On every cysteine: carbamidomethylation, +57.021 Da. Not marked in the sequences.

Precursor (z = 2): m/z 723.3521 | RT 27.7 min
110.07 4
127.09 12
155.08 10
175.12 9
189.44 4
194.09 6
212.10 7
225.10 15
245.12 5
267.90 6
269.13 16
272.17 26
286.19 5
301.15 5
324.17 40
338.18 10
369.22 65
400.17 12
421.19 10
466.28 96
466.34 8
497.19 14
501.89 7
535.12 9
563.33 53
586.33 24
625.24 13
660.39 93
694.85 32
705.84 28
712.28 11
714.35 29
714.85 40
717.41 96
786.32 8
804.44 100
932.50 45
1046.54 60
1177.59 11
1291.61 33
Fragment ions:
175.12: y1 +R
272.17: y2 +P
369.22: y3 +P
466.28: y4 +P
563.33: y5 +P
660.39: y6 +P
717.41: y7 +G
804.44: y8 +S
932.50: y9 +Q
1046.54: y10 +N
1177.59: y11 +M
1291.61: y13 +GG
694.85: y14++ +P
155.08: b2 +GP
212.10: b3 +G
269.13: b4 +G
400.17: b5 +M
786.32: b9
194.09: b3-H2O
497.19: b6-NH3
625.24: b7-NH3
712.28: b8-NH3
127.09: a2
714.35: p-H2O++
714.85: p-NH3++
Possible identities: {"GPGGMNQSGPPPPPR": "99%"}
Mods: none
Calculated monoisotopic mass: 1444.6881 Da
Share of listed intensity explained: 83%
Protein: Protein SSXT (SS18, Q15532)
Protein's organism: Homo sapiens
Neutral mass: 1444.690 Da
Order not shown by the fragments: none

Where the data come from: In terms of species, the sample is from Homo sapiens. The fragmentation method was HCD.